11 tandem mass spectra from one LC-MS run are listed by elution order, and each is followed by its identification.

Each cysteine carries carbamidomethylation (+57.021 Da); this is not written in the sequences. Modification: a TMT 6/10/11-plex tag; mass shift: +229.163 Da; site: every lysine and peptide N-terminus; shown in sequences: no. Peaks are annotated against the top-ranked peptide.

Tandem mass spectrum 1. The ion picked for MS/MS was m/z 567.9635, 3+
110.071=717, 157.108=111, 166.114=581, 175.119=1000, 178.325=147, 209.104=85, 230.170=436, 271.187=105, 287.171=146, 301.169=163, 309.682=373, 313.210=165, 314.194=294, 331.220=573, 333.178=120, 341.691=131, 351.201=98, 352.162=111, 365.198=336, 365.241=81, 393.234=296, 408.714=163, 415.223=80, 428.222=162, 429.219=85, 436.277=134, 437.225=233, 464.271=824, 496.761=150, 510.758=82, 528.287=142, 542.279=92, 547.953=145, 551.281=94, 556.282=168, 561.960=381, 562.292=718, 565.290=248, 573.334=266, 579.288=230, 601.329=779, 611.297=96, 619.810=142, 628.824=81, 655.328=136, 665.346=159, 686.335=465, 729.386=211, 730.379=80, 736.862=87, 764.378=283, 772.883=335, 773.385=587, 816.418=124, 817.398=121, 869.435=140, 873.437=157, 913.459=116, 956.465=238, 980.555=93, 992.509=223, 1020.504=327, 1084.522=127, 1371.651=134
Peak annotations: {"175.12": "y1 +R", "331.22": "y2 +R", "166.11": "y2++", "341.69": "y5++ +HVD", "415.22": "y6++ +F", "551.28": "y9++ +QSG", "619.81": "y10++ +H", "655.33": "y11++ +A", "393.23": "b1 +Y", "464.27": "b2 +A", "601.33": "b3 +H", "301.17": "b3++", "729.39": "b4 +Q", "365.20": "b4++", "816.42": "b5 +S", "408.71": "b5++", "873.44": "b6 +G", "437.23": "b6++", "1020.50": "b7 +F", "510.76": "b7++", "579.29": "b8++ +H", "628.82": "b9++ +V", "686.34": "b10++ +D", "157.11": "y1-H2O", "313.21": "y2-H2O", "314.19": "y2-NH3", "429.22": "y3-NH3", "528.29": "y4-NH3", "665.35": "y5-NH3", "333.18": "y5-NH3++", "869.44": "y7-NH3", "956.47": "y8-NH3", "1084.52": "y9-NH3", "542.28": "y9-H2O++", "611.30": "y10-NH3++", "428.22": "b6-H2O++", "365.24": "a1", "436.28": "a2", "573.33": "a3", "992.51": "a7", "561.96": "p-H2O+++", "562.29": "p-NH3+++", "209.10": "int(AH)", "352.16": "int(HVD)", "110.07": "Imm-H", "230.17": "intact tag"}
Hits: {"YAHQSGFHVDRR": 0.99}
Bonds covered: 11 of 11 | Source protein: Isoleucine--tRNA ligase, cytoplasmic (IARS1, P41252) | Measured neutral mass: 1700.869 Da

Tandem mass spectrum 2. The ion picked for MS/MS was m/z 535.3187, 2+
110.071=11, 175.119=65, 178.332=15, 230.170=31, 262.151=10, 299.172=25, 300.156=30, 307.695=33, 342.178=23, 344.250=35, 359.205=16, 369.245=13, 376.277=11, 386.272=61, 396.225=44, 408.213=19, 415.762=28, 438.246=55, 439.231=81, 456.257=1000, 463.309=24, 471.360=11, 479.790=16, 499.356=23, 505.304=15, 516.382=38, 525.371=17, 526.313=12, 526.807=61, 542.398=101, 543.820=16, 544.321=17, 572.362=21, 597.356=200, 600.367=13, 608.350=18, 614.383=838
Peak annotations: {"175.12": "y1 +R", "262.15": "y2 +S", "359.21": "y3 +P", "456.26": "y4 +P", "386.27": "b1 +R", "499.36": "b2 +L", "614.38": "b3 +D", "342.18": "y3-NH3", "438.25": "y4-H2O", "439.23": "y4-NH3", "597.36": "b3-NH3", "471.36": "a2", "526.31": "p-H2O++", "526.81": "p-NH3++", "230.17": "intact tag"}
Hits: {"RLDPPSR": 0.99}
Bonds covered: 6 of 6 | Source protein: Cell division cycle and apoptosis regulator protein 1 (CCAR1, Q8IX12) | Measured neutral mass: 1068.623 Da

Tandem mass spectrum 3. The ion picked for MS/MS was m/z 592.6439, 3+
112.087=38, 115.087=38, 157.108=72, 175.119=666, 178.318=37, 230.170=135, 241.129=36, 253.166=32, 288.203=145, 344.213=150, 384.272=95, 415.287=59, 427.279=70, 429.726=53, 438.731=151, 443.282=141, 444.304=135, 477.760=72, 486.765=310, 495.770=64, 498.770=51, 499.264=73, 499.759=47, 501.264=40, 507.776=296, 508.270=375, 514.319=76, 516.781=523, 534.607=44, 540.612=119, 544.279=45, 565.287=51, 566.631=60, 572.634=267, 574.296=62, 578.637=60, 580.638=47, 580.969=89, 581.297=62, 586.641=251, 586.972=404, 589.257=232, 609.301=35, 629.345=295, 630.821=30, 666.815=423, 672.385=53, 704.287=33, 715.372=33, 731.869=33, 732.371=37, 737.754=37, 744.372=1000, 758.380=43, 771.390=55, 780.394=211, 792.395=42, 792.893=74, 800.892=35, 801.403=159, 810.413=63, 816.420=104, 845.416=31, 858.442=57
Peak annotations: {"175.12": "y1 +R", "444.30": "y3 +LR", "516.78": "y8++", "574.30": "y9++ +D", "344.21": "b1 +N", "443.28": "b2 +V", "514.32": "b3 +A", "629.35": "b4 +D", "744.37": "b5 +D", "845.42": "b6 +T", "501.26": "b7++ +R", "609.30": "b9++ +SE", "666.82": "b10++ +D", "801.40": "b12++ +LR", "157.11": "y1-H2O", "427.28": "y3-NH3", "758.38": "y6-NH3", "507.78": "y8-H2O++", "508.27": "y8-NH3++", "565.29": "y9-H2O++", "792.40": "b12-H2O++", "792.89": "b12-NH3++", "415.29": "a2", "586.64": "p-H2O+++", "586.97": "p-NH3+++", "112.09": "Imm-R-NH3", "230.17": "intact tag"}
Hits: {"NVADDTRSEDLRR": 0.99}
Bonds covered: 10 of 12 | Source protein: Serine/arginine-rich splicing factor 10 (SRSF10, O75494) | Measured neutral mass: 1774.910 Da

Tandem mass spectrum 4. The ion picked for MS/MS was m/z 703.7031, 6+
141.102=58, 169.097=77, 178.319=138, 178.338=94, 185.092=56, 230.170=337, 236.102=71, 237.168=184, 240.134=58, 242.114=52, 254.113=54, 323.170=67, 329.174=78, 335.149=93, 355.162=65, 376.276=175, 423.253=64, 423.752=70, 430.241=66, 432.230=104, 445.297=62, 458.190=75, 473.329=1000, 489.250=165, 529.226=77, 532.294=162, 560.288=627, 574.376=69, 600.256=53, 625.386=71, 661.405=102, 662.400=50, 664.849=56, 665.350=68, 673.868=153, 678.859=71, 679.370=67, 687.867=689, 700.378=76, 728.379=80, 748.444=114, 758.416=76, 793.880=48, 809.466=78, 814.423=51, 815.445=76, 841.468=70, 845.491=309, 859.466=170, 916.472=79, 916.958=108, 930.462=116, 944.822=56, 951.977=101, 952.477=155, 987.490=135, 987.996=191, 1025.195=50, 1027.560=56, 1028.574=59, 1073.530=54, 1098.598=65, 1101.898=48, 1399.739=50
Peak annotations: {"376.28": "y1 +K", "473.33": "y2 +P", "237.17": "y2++", "574.38": "y3 +T", "661.41": "y4 +S", "748.44": "y5 +S", "845.49": "y6 +P", "423.25": "y6++", "432.23": "b2 +SD", "489.25": "b3 +G", "560.29": "b4 +A", "728.38": "b6 +PA", "687.87": "b10++", "951.98": "b16++", "987.49": "b17++ +A", "944.82": "b23+++", "1027.56": "y8-H2O", "678.86": "b10-H2O++", "532.29": "a4", "141.10": "int(AP-CO)", "169.10": "int(AP)", "185.09": "int(PS)", "240.13": "int(APA)", "242.11": "int(PGS)", "445.30": "int(SK)", "458.19": "int(PASDS)", "529.23": "int(PGSSEA)", "815.45": "int(PASDSK)", "230.17": "intact tag", "952.48": "b16++ iso1", "988.00": "b17++ iso1"}
Hits: {"SDGAPASDSKPGSSEAAPSSKETPAATEAPSSTPK": 0.90}
Bonds covered: 14 of 34 | Source protein: Brain acid soluble protein 1 (BASP1, P80723) | Measured neutral mass: 4216.175 Da

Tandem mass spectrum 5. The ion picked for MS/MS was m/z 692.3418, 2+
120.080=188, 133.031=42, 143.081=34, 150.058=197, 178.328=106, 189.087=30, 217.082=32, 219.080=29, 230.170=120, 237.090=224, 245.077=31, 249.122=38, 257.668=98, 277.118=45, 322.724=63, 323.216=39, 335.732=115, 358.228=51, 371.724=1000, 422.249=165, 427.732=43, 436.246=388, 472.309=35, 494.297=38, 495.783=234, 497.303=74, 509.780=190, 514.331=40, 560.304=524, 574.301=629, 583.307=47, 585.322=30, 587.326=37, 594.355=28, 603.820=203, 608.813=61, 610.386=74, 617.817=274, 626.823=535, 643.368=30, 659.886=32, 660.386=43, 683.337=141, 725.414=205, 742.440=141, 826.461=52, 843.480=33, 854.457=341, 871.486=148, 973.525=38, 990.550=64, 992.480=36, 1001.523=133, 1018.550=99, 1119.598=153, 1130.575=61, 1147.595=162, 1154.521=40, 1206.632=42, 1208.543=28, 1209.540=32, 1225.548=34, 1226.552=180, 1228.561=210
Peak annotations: {"150.06": "y1 +M", "237.09": "y2 +S", "358.23": "b1 +Q", "514.33": "b2 +R", "742.44": "b4 +ID", "371.72": "b4++", "871.49": "b5 +E", "436.25": "b5++", "1018.55": "b6 +F", "509.78": "b6++", "1147.60": "b7 +E", "574.30": "b7++", "617.82": "b8++ +S", "219.08": "y2-H2O", "497.30": "b2-NH3", "610.39": "b3-NH3", "725.41": "b4-NH3", "854.46": "b5-NH3", "427.73": "b5-NH3++", "1001.52": "b6-NH3", "1130.58": "b7-NH3", "608.81": "b8-H2O++", "990.55": "a6", "1119.60": "a7", "683.34": "p-H2O++", "189.09": "int(ES-CO)", "217.08": "int(ES)", "245.08": "int(DE)", "249.12": "int(EF-CO)", "277.12": "int(EF)", "120.08": "Imm-F", "230.17": "intact tag"}
Hits: {"QRIDEFESM": 0.99}
Bonds covered: 7 of 8 | Measured neutral mass: 1382.669 Da

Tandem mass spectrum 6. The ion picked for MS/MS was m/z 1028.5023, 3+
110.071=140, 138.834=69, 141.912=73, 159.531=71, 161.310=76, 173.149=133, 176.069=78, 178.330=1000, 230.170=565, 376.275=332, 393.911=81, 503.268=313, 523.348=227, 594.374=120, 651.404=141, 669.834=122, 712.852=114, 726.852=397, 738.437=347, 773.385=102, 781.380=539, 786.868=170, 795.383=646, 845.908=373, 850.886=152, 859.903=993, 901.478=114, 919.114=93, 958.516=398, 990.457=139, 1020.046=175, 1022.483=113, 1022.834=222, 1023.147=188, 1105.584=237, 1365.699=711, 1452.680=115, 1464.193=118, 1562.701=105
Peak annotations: {"376.28": "y1 +K", "523.35": "y2 +F", "594.37": "y3 +A", "651.40": "y4 +G", "738.44": "y5 +S", "958.52": "y7 +GY", "1105.58": "y8 +F", "1365.70": "y10 +PY", "503.27": "b3 +GTD", "669.83": "b8++", "1452.68": "b9 +N", "726.85": "b9++", "795.38": "b10++ +H", "859.90": "b11++ +E", "786.87": "b10-NH3++", "850.89": "b11-H2O++", "1022.48": "p-H2O+++", "1022.83": "p-NH3+++", "110.07": "Imm-H", "230.17": "intact tag"}
Hits: {"GTDKCACSNHEPYFGYSGAFK": 0.99}
Bonds covered: 12 of 20 | Source protein: Serotransferrin (TF, Q29443) | Measured neutral mass: 3082.485 Da

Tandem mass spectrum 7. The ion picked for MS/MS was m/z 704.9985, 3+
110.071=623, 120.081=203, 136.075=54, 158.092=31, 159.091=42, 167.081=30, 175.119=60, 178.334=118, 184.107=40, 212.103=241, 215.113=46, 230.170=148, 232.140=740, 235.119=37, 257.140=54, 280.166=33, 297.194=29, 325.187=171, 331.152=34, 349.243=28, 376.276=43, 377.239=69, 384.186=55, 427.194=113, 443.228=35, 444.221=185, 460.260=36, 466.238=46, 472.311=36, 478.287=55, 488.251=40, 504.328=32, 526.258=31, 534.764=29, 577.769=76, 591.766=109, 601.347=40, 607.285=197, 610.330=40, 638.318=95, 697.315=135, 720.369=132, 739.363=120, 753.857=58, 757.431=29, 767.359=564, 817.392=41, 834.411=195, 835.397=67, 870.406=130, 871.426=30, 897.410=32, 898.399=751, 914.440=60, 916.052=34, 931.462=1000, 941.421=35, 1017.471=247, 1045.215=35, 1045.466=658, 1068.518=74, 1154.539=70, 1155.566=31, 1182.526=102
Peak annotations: {"175.12": "y1 +R", "232.14": "y2 +G", "444.22": "y4 +PD", "607.29": "y5 +Y", "720.37": "y6 +I", "834.41": "y7 +N", "931.46": "y8 +P", "466.24": "y8++", "1068.52": "y9 +H", "534.76": "y9++", "377.24": "b1 +F", "478.29": "b2 +T", "638.32": "b3 +C", "767.36": "b4 +E", "898.40": "b5 +M", "1045.47": "b6 +F", "1182.53": "b7 +H", "591.77": "b7++", "697.32": "b9++ +PN", "753.86": "b10++ +I", "941.42": "b13++ +YPD", "158.09": "y1-NH3", "215.11": "y2-NH3", "427.19": "y4-NH3", "914.44": "y8-NH3", "349.24": "a1", "739.36": "a4", "870.41": "a5", "1017.47": "a6", "1154.54": "a7", "184.11": "int(PN-CO)", "212.10": "int(PN)", "235.12": "int(HP)", "325.19": "int(PNI)", "488.25": "int(PNIY)", "110.07": "Imm-H", "120.08": "Imm-F", "136.08": "Imm-Y", "230.17": "intact tag"}
Hits: {"FTCEMFHPNIYPDGR": 0.99}
Bonds covered: 13 of 14 | Source protein: Ubiquitin-conjugating enzyme E2 G2 (UBE2G2, P60604) | Measured neutral mass: 2111.974 Da

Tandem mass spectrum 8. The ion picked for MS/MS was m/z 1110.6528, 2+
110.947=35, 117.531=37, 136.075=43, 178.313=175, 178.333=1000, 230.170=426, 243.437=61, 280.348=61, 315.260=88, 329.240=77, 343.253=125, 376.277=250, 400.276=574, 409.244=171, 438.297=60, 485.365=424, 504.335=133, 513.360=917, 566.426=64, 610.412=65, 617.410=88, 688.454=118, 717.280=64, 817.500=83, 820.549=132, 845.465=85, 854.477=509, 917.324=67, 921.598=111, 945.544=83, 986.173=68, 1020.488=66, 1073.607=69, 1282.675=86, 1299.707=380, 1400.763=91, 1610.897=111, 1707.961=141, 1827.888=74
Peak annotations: {"376.28": "y1 +K", "504.34": "y2 +Q", "617.41": "y3 +L", "688.45": "y4 +A", "817.50": "y5 +E", "945.54": "y6 +Q", "1073.61": "y7 +Q", "1299.71": "y9 +PE", "1400.76": "y10 +T", "1610.90": "y12 +PL", "1707.96": "y13 +P", "854.48": "y13++", "343.25": "b1 +L", "400.28": "b2 +G", "513.36": "b3 +L", "610.41": "b4 +P", "820.55": "b6 +PL", "921.60": "b7 +T", "1282.68": "y9-NH3", "845.47": "y13-H2O++", "315.26": "a1", "485.37": "a3", "409.24": "int(PPLT)", "230.17": "intact tag"}
Hits: {"LGLPPLTPEQQEALQK": 0.99}
Bonds covered: 13 of 15 | Source protein: Poly(U)-binding-splicing factor PUF60 (PUF60, Q9UHX1) | Measured neutral mass: 2219.291 Da

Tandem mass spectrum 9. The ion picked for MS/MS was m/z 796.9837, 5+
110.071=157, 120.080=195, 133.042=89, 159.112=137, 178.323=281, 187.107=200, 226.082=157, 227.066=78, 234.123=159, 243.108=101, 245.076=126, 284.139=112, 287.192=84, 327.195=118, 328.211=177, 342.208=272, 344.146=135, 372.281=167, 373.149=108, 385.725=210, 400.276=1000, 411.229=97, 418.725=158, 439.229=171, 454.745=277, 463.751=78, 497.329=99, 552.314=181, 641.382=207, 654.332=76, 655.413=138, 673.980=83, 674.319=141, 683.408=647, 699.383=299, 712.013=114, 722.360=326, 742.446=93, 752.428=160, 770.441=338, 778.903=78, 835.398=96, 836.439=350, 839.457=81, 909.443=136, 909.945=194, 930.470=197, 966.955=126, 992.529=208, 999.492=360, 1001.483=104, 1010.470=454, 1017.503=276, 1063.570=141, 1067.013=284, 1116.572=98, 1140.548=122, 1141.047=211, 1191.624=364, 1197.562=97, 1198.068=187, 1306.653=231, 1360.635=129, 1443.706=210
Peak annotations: {"439.23": "y3 +YTR", "552.31": "y4 +I", "699.38": "y5 +F", "836.44": "y6 +H", "418.73": "y6++", "992.53": "y8 +GV", "1063.57": "y9 +A", "1191.62": "y11 +GA", "1306.65": "y12 +D", "1443.71": "y13 +H", "722.36": "y13++", "778.90": "y14++ +I", "909.44": "y16++ +CT", "966.96": "y17++ +D", "1010.47": "y18++ +S", "673.98": "y18+++", "1067.01": "y19++ +L", "1140.55": "y20++ +F", "1197.56": "y21++ +N", "287.19": "b1 +G", "400.28": "b2 +L", "497.33": "b3 +P", "683.41": "b4 +W", "770.44": "b5 +S", "930.47": "b6 +C", "1017.50": "b7 +S", "1116.57": "b8 +V", "1360.64": "b10 +ED", "752.43": "b5-H2O", "999.49": "b7-H2O", "372.28": "a2", "655.41": "a4", "742.45": "a5", "159.11": "int(SV-CO)", "187.11": "int(SV)", "227.07": "int(ED-H2O)", "243.11": "int(QN)", "245.08": "int(ED)", "284.14": "int(PW)", "344.15": "int(VED)", "110.07": "Imm-H", "120.08": "Imm-F", "133.04": "Imm-C(cam)", "674.32": "y18+++ iso1", "909.95": "y16++ iso1", "1141.05": "y20++ iso1", "1198.07": "y21++ iso1"}
Hits: {"GLPWSCSVEDVQNFLSDCTIHDGAAGVHFIYTR": 0.99}
Bonds covered: 25 of 32 | Source protein: Heterogeneous nuclear ribonucleoprotein F (HNRNPF, P52597) | Measured neutral mass: 3979.882 Da

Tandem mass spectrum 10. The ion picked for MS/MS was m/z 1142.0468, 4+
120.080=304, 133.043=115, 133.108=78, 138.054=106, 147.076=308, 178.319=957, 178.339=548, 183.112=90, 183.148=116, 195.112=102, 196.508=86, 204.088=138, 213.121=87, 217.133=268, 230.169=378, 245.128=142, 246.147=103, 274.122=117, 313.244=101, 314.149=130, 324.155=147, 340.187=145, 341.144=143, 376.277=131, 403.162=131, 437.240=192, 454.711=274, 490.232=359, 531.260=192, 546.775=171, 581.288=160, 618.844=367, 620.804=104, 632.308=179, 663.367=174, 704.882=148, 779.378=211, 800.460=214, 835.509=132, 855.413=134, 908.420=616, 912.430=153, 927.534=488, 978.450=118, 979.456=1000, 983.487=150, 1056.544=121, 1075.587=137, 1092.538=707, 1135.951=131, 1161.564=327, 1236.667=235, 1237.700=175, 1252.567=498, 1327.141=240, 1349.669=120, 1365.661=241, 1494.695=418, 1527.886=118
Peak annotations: {"147.08": "y1 +Q", "246.15": "y2 +V", "1327.14": "y23++", "531.26": "b3 +ADD", "632.31": "b4 +T", "779.38": "b5 +F", "908.42": "b6 +E", "979.46": "b7 +A", "1092.54": "b8 +L", "1252.57": "b9 +C", "1365.66": "b10 +I", "1494.70": "b11 +E", "324.16": "int(PPE)", "340.19": "int(IEP)", "341.14": "int(PQD)", "403.16": "int(CIE)", "437.24": "int(PPEL)", "120.08": "Imm-F", "133.04": "Imm-C(cam)", "230.17": "intact tag"}
Hits: {"ADDTFEALCIEPFSSPPELPDVMKPQDSGSSANEQAVQ": 0.90}
Bonds covered: 12 of 37 | Source protein: Elongin-B (ELOB, Q15370) | Measured neutral mass: 4564.158 Da

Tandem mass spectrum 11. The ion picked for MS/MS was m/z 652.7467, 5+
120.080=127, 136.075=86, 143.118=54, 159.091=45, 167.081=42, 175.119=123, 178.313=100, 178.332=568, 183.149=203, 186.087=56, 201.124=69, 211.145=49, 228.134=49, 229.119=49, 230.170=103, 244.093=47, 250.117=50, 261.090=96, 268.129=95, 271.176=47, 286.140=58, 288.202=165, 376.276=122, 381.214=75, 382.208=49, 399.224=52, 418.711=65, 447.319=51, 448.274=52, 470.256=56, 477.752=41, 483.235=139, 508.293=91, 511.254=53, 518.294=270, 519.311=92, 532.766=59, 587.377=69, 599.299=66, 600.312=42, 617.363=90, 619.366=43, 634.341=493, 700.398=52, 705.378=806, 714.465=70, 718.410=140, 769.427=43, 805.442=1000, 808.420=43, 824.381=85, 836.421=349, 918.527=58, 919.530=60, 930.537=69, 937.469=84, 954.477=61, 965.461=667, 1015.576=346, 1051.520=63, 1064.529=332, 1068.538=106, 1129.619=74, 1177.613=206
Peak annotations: {"175.12": "y1 +R", "288.20": "y2 +L", "518.29": "y4 +TE", "617.36": "y5 +V", "718.41": "y6 +T", "805.44": "y7 +S", "918.53": "y8 +I", "1015.58": "y9 +P", "508.29": "y9++", "1129.62": "y10 +N", "448.27": "b2 +AF", "519.31": "b3 +A", "634.34": "b4 +D", "705.38": "b5 +A", "836.42": "b6 +M", "965.46": "b7 +E", "1064.53": "b8 +V", "1177.61": "b9 +I", "271.18": "y2-NH3", "700.40": "y6-H2O", "808.42": "a6", "937.47": "a7", "183.15": "int(IP-CO)", "186.09": "int(NA)", "201.12": "int(IS)", "211.15": "int(IP)", "228.13": "int(LN)", "229.12": "int(EV)", "244.09": "int(EN)", "261.09": "int(ME)", "268.13": "int(PST-H2O)", "286.14": "int(PST)", "382.21": "int(GLNP)", "399.22": "int(IPST)", "120.08": "Imm-F", "230.17": "intact tag", "919.53": "y8 iso1"}
Hits: {"AFADAMEVIPSTLAENAGLNPISTVTELR": 0.99}
Bonds covered: 17 of 28 | Source protein: T-complex protein 1 subunit delta (CCT4, P50991) | Measured neutral mass: 3258.697 Da

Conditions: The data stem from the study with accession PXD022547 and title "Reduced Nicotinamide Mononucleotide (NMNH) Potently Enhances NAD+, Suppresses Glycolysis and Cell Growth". Source species: Homo sapiens. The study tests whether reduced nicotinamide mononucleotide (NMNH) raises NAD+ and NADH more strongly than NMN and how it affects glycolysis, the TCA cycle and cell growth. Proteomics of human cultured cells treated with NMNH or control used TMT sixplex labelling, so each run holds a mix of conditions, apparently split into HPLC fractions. The sample: material: cultured cells. The protease used was trypsin. Mass spectrometer Orbitrap Fusion Lumos, fragmentation HCD.